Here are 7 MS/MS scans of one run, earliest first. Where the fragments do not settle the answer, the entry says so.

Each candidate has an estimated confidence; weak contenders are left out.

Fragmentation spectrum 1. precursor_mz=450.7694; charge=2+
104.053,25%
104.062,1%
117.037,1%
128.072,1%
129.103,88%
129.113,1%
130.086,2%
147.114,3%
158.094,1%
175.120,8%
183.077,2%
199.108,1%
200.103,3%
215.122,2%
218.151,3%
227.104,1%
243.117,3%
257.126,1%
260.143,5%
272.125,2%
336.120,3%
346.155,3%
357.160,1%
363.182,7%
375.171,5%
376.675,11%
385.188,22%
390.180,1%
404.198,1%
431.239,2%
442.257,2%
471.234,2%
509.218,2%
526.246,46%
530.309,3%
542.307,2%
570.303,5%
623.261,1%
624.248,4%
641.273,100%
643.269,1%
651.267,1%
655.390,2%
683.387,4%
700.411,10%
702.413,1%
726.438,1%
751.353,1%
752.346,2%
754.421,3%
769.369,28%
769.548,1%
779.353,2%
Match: NREK(+42.01)IAK
Conf.: 35%
Fragment assignments:
y1-H2O 129.103
immonium R 129.113
y1-NH3 130.086
y1 147.114
y2 218.151
parent-NH3^2 442.257
a4 542.307
b4 570.303
a5 655.390
b5 683.387
b6 754.421
Likely co-fragmented peptide: MKDYGMR, 2+, precursor 450.71. Ions: y1 175.120, b2 260.143, y3 363.182, b3 375.171, y4 526.246, y5 641.273, y6 769.369

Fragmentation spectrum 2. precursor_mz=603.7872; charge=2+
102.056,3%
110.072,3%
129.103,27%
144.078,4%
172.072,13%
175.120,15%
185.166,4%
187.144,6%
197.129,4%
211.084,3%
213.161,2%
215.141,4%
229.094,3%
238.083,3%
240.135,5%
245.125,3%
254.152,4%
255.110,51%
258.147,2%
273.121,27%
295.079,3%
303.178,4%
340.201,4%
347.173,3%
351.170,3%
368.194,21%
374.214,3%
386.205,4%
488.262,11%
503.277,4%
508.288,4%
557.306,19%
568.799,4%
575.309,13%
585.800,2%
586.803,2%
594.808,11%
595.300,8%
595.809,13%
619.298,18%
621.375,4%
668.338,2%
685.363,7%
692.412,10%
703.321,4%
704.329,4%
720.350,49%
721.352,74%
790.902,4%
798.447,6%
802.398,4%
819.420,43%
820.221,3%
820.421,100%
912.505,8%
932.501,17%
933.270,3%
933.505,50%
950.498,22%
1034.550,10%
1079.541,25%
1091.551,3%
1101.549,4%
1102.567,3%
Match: no reliable match
Several fragments fit a peptide of similar m/z: NGTIVTMNAQR, 2+, precursor 602.81. Ions: b2 172.072, y1 175.120, b3 273.121, y2 303.178, y3 374.214, b4 386.205, y5 619.298, y6 720.350, y7 819.420, y8 932.501

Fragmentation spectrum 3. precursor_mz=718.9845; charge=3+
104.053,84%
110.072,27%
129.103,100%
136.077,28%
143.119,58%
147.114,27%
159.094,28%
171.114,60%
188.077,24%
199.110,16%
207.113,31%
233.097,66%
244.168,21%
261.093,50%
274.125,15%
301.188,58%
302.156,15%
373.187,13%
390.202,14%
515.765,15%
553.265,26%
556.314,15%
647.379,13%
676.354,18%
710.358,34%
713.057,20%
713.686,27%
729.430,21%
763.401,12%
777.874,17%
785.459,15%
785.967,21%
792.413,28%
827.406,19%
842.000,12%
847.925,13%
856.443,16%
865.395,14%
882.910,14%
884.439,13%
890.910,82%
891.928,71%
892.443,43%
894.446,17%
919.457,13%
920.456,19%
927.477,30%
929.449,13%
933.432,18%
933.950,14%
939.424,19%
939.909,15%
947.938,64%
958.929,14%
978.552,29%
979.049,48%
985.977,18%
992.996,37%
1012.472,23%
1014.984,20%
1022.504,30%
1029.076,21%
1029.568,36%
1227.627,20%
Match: no reliable match

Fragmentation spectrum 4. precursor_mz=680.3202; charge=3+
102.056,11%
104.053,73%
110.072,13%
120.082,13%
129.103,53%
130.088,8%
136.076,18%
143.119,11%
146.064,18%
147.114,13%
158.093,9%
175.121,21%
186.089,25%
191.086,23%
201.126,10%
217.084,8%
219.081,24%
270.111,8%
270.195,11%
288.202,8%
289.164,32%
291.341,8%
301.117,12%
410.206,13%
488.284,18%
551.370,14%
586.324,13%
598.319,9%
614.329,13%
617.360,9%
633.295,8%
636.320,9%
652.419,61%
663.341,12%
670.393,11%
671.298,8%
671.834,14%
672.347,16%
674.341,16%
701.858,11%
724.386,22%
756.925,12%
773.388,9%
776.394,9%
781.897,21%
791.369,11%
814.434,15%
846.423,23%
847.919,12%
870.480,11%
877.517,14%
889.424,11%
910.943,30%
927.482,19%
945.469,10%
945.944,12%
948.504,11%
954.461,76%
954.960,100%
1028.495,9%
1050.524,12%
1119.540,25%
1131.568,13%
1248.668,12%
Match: unassigned

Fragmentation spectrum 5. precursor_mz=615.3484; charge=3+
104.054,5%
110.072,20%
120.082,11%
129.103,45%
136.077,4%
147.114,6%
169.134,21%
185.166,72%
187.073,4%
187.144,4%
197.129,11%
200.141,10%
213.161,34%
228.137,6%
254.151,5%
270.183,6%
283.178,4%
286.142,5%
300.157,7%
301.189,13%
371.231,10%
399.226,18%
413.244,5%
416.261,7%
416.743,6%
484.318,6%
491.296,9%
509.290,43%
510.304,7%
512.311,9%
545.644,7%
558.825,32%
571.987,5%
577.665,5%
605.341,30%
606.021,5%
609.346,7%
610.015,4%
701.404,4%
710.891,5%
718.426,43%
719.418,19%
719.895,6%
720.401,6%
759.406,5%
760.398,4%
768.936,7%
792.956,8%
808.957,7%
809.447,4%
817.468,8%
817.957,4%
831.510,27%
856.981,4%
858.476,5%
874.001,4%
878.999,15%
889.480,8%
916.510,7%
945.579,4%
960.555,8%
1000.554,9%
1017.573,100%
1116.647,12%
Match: KAAEAGLSVRETEELIK
Conf.: 45%
Fragment assignments:
y1-H2O 129.103
y1 147.114
y3^2 187.144
b2 200.141
b3-NH3 254.151
y4-H2O 484.318
y8^2 509.290
y9^2 558.825
parent-H2O^3 609.346
y16^2 858.476
y8-NH3 1000.554
y8 1017.573
y9 1116.647

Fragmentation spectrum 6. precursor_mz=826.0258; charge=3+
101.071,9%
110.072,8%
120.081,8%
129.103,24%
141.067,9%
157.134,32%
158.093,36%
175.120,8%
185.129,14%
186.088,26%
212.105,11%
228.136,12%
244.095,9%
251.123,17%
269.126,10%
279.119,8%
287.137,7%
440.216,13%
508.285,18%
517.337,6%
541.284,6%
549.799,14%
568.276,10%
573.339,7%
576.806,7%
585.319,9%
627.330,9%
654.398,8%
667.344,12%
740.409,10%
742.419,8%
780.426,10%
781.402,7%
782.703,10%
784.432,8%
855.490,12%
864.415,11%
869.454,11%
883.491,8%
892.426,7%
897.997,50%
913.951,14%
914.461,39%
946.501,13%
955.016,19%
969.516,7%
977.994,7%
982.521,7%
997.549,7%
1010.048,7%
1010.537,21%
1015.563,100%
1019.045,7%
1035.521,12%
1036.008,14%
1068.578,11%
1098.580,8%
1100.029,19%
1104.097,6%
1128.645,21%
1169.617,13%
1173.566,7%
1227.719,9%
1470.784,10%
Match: unidentified
Several fragments fit a peptide of similar m/z: NATVDKLLNEAVQNPNLDQVIPTYHKIEK, 4+, precursor 826.95. Ions: b2 186.088, b3 287.137, y4 517.337, y5 654.398, b8 855.490, y8 1015.563, b10 1098.580, y9 1128.645, b11 1169.617

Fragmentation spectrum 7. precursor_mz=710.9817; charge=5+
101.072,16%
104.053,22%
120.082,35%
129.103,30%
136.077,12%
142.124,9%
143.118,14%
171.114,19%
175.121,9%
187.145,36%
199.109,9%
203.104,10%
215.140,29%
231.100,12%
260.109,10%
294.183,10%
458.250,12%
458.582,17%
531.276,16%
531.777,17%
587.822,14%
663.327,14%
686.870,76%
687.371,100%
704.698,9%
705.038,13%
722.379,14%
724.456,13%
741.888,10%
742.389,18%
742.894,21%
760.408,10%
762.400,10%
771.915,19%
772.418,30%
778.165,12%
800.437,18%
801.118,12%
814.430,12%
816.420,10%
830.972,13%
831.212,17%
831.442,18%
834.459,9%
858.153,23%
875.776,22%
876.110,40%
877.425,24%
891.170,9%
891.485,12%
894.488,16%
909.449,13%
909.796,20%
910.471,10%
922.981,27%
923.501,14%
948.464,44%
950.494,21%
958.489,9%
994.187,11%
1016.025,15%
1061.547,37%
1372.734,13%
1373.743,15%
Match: no peptide assigned

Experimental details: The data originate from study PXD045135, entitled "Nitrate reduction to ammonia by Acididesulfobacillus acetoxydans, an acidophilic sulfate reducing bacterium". The sample was obtained from Acididesulfobacillus acetoxydans. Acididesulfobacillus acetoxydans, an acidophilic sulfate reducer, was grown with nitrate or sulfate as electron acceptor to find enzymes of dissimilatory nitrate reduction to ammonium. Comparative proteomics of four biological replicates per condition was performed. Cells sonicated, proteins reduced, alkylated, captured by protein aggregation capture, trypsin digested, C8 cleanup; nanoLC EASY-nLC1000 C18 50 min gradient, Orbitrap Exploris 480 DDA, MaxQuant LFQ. Sample details: strain: DSM 29876; material: cells; medium: anoxic basal medium with glycerol and yeast extract; time: mid-exponential phase; treatment: nitrate as electron acceptor (20 mM nitrate). Proteins were proteolysed with trypsin. MS instrument: Orbitrap Exploris 480 | fragmentation: HCD.